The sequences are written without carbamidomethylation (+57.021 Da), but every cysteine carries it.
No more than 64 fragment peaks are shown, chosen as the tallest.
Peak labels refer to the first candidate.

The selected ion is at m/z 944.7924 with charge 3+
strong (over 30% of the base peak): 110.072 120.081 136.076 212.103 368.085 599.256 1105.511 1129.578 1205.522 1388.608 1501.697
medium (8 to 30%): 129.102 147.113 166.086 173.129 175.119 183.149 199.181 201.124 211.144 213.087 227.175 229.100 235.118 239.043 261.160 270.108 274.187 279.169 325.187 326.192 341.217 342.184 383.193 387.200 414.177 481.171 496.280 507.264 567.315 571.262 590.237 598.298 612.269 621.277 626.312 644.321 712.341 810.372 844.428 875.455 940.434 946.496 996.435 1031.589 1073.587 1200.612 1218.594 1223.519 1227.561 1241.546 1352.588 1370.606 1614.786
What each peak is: 166.086 y1, 279.169 y2, 507.264 y4, 644.321 y5, 1105.511 y9, 1218.594 y10, 387.200 b3, 598.298 b5, 810.372 b7, 996.435 b9, 1241.546 b12, 621.277 b12^2, 1388.608 b13, 1501.697 b14, 1614.786 b15, 261.160 y2-H2O, 213.087 b2-H2O, 1223.519 b12-H2O, 612.269 b12-H2O^2, 1370.606 b13-H2O, 270.108 int PDG, 342.184 int PML, 414.177 int EFH, 110.072 immonium H, 120.081 immonium F
Leading candidate: ETRPNPDGEGTSFLLIGQEFHPMLF
Confidence: 99%
Mods: none | Formula: C128H190N32O39S | Intensity explained: 44% | Cleavages seen: 13 of 24 | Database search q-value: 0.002 | Measured neutral mass: 2831.355 Da | Order taken from the database: E1-R3, P4-N5, P6-D7, G8-E9, G10-S12, G17-F20, P22-M23

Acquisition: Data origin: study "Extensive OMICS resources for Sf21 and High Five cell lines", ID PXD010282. Organisms in this study: Spodoptera frugiperda and Trichoplusia ni. Conditions of this sample: strain: Sf21; material: cells; extract: tryptic peptides, high pH reversed-phase prefractionated; method: MaxQuant Andromeda peak list, HCD FTMS. Proteins were digested with trypsin. Processing: isotope clusters collapsed and converted to charge 1; other peaks left as measured.